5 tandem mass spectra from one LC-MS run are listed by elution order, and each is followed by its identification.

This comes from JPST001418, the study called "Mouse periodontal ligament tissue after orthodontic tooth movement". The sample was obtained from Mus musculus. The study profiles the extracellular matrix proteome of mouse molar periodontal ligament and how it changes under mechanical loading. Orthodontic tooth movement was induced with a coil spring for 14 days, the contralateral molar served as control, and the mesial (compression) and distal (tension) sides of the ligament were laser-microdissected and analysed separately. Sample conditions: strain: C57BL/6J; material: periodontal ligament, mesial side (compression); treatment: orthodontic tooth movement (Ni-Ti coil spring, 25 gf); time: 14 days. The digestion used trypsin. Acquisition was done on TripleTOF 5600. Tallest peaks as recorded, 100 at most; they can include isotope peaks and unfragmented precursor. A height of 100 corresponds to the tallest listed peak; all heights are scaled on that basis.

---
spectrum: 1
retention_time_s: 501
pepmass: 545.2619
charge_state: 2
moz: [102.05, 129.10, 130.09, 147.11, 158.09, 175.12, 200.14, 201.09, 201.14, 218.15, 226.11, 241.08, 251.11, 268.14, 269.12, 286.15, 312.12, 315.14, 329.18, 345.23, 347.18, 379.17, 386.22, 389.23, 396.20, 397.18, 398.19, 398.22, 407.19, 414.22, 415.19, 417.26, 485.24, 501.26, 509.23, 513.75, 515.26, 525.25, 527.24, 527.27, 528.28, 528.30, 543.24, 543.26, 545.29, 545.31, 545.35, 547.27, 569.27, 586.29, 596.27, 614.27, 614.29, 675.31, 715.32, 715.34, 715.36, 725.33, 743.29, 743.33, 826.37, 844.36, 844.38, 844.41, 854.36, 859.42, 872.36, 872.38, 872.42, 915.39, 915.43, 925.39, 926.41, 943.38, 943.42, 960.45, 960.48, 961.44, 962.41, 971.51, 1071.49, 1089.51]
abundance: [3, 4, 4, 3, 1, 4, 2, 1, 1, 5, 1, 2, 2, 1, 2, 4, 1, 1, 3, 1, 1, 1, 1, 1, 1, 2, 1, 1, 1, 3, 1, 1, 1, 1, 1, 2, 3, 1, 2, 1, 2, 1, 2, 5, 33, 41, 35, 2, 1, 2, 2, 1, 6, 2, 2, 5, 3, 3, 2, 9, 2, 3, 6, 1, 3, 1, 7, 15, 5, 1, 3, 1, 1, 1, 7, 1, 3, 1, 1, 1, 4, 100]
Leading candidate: ERQEAEEAK
Estimated probability: 99%
Mods: none
Bond coverage: 8 of 8
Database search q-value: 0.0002
Identified fragments: y1 at 147.11 | y2 at 218.15 | y5 at 547.27 | y8 at 960.48 | b2 at 286.15 | b3 at 414.22 | b4 at 543.26 | b5 at 614.29 | b6 at 743.33 | b7 at 872.38 | b8 at 943.42 | y1-NH3 at 130.09 | y2-H2O at 200.14 | y3-H2O at 329.18 | b2-H2O at 268.14 | b2-NH3 at 269.12 | b3-H2O at 396.20 | b3-NH3 at 397.18 | b4-H2O at 525.25 | b5-H2O at 596.27 | b6-H2O at 725.33 | b7-H2O at 854.36 | b8-H2O at 925.39 | a1 at 102.05 | a3 at 386.22 | a4 at 515.26 | a5 at 586.29 | a6 at 715.34 | a7 at 844.38

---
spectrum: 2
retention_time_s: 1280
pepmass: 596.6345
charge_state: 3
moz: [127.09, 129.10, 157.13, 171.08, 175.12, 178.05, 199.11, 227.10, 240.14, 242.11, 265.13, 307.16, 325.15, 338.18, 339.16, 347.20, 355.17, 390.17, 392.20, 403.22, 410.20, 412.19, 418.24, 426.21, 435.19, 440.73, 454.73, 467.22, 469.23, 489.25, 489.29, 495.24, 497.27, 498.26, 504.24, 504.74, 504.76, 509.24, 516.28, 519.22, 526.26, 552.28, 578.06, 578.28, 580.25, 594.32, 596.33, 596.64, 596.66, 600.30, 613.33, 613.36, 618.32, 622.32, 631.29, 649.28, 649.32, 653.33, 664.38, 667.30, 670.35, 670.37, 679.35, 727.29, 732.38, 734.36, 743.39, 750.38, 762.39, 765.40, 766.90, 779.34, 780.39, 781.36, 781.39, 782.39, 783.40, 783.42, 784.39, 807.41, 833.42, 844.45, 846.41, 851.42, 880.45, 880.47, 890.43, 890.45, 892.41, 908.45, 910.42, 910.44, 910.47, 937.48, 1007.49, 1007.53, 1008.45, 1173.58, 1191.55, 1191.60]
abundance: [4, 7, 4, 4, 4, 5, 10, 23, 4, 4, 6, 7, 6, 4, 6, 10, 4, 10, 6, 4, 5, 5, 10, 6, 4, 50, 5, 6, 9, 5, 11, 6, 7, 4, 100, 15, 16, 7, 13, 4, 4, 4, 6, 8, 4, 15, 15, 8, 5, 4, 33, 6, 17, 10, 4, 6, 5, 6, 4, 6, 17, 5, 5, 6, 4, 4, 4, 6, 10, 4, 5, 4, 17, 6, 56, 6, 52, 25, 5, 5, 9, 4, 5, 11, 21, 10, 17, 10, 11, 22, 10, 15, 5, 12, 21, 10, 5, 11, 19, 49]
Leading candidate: LQIQGENPGAQSVQYR
Estimated probability: 90%
Mods: none
Bond coverage: 6 of 15
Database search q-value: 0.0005
Identified fragments: y1 at 175.12 | y2 at 338.18 | y6 at 780.39 | y7 at 851.42 | y8 at 908.45 | y8^2 at 454.73 | b7 at 783.40 | b8 at 880.45 | b9 at 937.48 | y6-H2O at 762.39 | y7-H2O at 833.42 | y8-H2O at 890.45 | prec^3 at 596.64 | b7 13C at 784.39

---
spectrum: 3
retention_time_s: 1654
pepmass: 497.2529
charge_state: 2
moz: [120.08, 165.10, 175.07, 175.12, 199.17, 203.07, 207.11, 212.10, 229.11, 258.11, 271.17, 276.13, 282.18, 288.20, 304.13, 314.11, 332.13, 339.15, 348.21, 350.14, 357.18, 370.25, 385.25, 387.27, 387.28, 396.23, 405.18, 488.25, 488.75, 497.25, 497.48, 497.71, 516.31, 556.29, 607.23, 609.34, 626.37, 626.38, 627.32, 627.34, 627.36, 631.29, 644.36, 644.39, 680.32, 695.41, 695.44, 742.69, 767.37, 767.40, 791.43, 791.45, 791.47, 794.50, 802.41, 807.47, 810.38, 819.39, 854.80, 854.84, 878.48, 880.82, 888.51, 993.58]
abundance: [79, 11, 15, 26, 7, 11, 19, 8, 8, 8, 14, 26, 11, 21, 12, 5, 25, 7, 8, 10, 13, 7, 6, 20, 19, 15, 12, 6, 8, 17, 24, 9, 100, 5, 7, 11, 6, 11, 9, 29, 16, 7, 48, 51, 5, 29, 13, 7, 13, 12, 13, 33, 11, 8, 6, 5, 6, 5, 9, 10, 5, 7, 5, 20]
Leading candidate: DSFQEVLR
Estimated probability: 99%
Mods: none
Bond coverage: 7 of 7
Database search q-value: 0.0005
Identified fragments: y1 at 175.12 | y2 at 288.20 | y3 at 387.27 | y4 at 516.31 | y5 at 644.36 | y6 at 791.45 | y6^2 at 396.23 | y7 at 878.48 | b2 at 203.07 | b3 at 350.14 | b5 at 607.23 | b7 at 819.39 | y2-NH3 at 271.17 | y3-NH3 at 370.25 | y5-H2O at 626.37 | y5-NH3 at 627.34 | b3-H2O at 332.13 | a2 at 175.07 | prec-H2O^2 at 488.25 | prec^2 at 497.25 | int. QE at 258.11 | int. FQ at 276.13 | int. QEV at 357.18 | int. FQE at 405.18 | immonium F at 120.08

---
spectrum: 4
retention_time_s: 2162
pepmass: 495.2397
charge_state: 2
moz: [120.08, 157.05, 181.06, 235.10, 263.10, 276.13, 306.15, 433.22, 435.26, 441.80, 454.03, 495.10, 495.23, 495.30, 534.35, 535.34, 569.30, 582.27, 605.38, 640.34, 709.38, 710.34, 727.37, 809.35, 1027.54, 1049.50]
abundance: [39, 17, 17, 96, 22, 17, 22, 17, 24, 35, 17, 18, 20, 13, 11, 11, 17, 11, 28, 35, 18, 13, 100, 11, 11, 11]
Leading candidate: DFSAFFQK
Estimated probability: 90%
Mods: none
Bond coverage: 3 of 7
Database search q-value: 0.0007
Identified fragments: y4 at 569.30 | y5 at 640.34 | y6 at 727.37 | b2 at 263.10 | y6-H2O at 709.38 | y6-NH3 at 710.34 | a2 at 235.10 | int. FQ at 276.13 | int. FSA at 306.15

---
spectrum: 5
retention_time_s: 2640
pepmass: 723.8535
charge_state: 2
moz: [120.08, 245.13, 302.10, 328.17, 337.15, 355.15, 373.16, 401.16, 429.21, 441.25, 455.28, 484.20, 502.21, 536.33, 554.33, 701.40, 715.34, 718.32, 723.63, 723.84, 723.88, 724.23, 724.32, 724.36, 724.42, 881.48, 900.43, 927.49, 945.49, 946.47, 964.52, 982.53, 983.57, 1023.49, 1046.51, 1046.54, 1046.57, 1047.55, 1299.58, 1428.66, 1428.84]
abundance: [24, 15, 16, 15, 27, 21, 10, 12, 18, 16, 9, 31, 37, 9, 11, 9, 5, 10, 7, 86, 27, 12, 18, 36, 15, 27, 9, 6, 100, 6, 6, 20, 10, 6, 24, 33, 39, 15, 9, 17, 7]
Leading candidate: EDGVTPFM[Oxidation]IFFK
Estimated probability: 90%
Mods: oxidation on M8
Bond coverage: 5 of 11
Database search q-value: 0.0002
Identified fragments: y3 at 441.25 | y4 at 554.33 | y7 at 945.49 | y8 at 1046.54 | b3 at 302.10 | b4 at 401.16 | b5 at 502.21 | y7-CH4SO at 881.48 | y8-CH4SO at 982.53 | b5-H2O at 484.20 | prec-NH3^2 at 715.34 | prec^2 at 723.84 | int. PF at 245.13 | immonium F at 120.08 | y8 13C at 1047.55